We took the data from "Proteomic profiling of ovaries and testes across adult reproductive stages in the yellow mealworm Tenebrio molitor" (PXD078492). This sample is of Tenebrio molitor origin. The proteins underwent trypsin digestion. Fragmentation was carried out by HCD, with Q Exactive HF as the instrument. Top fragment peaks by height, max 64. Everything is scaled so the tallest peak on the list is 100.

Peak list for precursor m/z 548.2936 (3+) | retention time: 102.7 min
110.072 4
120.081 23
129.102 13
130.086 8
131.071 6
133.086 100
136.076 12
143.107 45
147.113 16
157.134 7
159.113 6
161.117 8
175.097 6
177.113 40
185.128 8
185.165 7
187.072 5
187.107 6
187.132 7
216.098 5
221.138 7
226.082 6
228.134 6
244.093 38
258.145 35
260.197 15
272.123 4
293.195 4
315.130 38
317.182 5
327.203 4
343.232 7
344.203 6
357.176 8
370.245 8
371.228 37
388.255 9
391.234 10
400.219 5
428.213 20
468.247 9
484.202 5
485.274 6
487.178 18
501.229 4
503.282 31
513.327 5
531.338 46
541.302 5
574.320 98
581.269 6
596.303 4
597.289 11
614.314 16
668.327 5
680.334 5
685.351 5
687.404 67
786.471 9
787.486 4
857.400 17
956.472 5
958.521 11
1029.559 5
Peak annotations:
- 147.113: y1
- 260.197: y2
- 388.255: y3
- 503.282: y4
- 574.320: y5
- 687.404: y6
- 344.203: y6 2+
- 786.471: y7
- 958.521: y9
- 1029.559: y10
- 258.145: b3
- 371.228: b4
- 485.274: b5
- 614.314: b6
- 685.351: b7
- 857.400: b9
- 956.472: b10
- 129.102: y1-H2O
- 130.086: y1-NH3
- 370.245: y3-H2O
- 468.247: b5-NH3
- 596.303: b6-H2O
- 597.289: b6-NH3
- 668.327: b7-NH3
- 343.232: a4
- 157.134: internal-LA-CO
- 185.128: internal-LA
- 187.072: internal-AD
- 216.098: internal-NE-CO
- 226.082: internal-NE-H2O
- 228.134: internal-IN
- 244.093: internal-NE
- 272.123: internal-GDV
- 315.130: internal-NEA
- 357.176: internal-INE
- 428.213: internal-INEA
Putative peptide: SGLINEAGDVLADQIK
ID confidence: 99%
Mass error: +1.0 ppm
Intensity explained: 60%
Bond coverage: 12 of 15
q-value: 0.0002
Precursor neutral mass: 1641.859 Da
Order not shown by the fragments: S1-L3, G8-D9